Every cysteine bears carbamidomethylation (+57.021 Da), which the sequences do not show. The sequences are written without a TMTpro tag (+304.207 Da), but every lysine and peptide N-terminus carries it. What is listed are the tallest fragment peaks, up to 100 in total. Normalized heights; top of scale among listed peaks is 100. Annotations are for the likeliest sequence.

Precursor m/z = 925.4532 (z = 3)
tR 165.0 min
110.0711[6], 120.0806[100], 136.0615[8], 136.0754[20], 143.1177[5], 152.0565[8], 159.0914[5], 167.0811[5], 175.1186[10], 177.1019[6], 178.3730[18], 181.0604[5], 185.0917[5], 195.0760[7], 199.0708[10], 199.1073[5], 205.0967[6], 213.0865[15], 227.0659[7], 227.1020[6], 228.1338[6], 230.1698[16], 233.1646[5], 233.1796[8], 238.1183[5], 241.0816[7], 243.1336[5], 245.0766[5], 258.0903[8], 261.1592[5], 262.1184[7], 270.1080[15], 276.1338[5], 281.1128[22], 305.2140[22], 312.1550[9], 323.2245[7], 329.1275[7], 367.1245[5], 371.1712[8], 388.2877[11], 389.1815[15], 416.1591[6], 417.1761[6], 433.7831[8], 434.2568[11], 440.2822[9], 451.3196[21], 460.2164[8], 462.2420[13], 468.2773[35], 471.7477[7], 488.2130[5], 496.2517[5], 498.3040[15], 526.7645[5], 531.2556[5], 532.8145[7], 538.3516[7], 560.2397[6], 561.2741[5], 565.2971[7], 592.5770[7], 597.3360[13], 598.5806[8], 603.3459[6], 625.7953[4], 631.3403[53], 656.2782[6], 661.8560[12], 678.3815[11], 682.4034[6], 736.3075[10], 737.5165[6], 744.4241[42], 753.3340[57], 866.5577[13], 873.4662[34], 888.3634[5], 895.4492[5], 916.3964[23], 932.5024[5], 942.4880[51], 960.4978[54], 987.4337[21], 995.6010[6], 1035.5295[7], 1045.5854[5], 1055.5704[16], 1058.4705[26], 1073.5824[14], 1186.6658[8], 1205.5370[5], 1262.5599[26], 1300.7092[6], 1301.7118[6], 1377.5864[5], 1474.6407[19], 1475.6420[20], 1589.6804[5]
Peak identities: y1 = 175.1186; y4 = 496.2517; y5 = 656.2782; y6 = 753.3340; y7 = 916.3964; y8 = 987.4337; y9 = 1058.4705; y10 = 1205.5370; y11 = 1262.5599; y12 = 1377.5864; y13 = 1474.6407; b1 = 468.2773; b2 = 631.3403; b3 = 744.4241; b4 = 873.4662; b5 = 960.4978; b6 = 1073.5824; b7 = 1186.6658; b8 = 1300.7092; y6-NH3 = 736.3075; b5-H2O = 942.4880; b6-H2O = 1055.5704; a1 = 440.2822; a2 = 603.3459; a5 = 932.5024; a6 = 1045.5854; int GF-CO = 177.1019; int PD-CO = 185.0917; int GF = 205.0967; int PD = 213.0865; int LN = 228.1338; int LE = 243.1336; int PC = 258.0903; int PDG = 270.1080; int GFA = 276.1338; int PCA = 329.1275; int PCAS = 416.1591; int PDGF = 417.1761; int PDGFA = 488.2130; imm F = 120.0806; imm Y = 136.0754; whole tag = 305.2140; b8 13C = 1301.7118; y13 13C = 1475.6420
Rank 1: YYLESILNPDGFAAYPCASYR (prob. 0.99)
Calculated mass: 2773.3382 Da
Precursor error: -0.2 ppm
Explained intensity: 64%
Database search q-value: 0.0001
Organism: Mus musculus
Observed mass: 2773.338 Da

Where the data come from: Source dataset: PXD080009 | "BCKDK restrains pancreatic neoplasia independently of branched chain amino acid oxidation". Sample source (organism): Mus musculus. Conditions of this sample: material: pancreas tissue; extract: phosphopeptide enrichment (Fe-NTA). The protease used was trypsin. Spectra were recorded on Orbitrap Fusion Lumos using HCD fragmentation.